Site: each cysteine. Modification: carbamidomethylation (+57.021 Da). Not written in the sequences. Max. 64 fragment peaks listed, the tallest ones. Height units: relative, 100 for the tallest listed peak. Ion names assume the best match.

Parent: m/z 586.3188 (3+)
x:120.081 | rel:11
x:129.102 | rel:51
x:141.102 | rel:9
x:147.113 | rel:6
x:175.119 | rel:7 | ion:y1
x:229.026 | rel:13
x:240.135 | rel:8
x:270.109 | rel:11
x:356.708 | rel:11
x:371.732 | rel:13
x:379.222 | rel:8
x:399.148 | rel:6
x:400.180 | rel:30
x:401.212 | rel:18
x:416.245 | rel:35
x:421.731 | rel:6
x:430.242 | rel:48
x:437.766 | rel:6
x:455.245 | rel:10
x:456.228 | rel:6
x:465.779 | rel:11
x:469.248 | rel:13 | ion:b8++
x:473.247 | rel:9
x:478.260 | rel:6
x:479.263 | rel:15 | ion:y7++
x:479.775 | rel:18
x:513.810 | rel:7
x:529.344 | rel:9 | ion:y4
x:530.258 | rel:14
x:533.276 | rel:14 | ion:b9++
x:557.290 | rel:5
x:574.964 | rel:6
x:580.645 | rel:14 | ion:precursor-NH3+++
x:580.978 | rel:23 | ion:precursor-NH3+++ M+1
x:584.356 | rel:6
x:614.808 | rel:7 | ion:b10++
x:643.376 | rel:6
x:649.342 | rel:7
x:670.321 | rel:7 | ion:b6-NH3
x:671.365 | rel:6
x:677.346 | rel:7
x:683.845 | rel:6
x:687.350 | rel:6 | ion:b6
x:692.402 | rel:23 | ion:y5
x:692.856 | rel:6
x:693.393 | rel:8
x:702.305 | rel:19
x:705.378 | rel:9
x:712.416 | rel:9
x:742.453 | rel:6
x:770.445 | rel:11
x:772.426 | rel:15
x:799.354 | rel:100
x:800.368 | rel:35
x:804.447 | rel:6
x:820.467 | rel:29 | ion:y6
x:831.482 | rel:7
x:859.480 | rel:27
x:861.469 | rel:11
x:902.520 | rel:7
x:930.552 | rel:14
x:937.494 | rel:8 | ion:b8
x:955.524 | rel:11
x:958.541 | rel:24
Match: KRDAESIHQYLLQR (high, 90%)
Modified residues: none
Formula: C76H125N25O23
Intensity explained: 19%
Backbone bonds with an ion: 6 of 13
Protein: Puromycin-sensitive aminopeptidase (NPEPPS, P55786)
Protein positions: 899-912
Measured neutral mass: 1755.935 Da
Residues whose order the peaks leave open: K1-S6, L11-Q13

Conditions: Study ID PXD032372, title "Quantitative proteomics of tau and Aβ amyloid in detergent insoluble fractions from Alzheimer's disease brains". Derived from Homo sapiens. Sample details: material: frontal cortex; clinical group: Alzheimer's disease. The peptides come from proteins digested with Lys-N. MS instrument: Orbitrap Eclipse | fragmentation: HCD.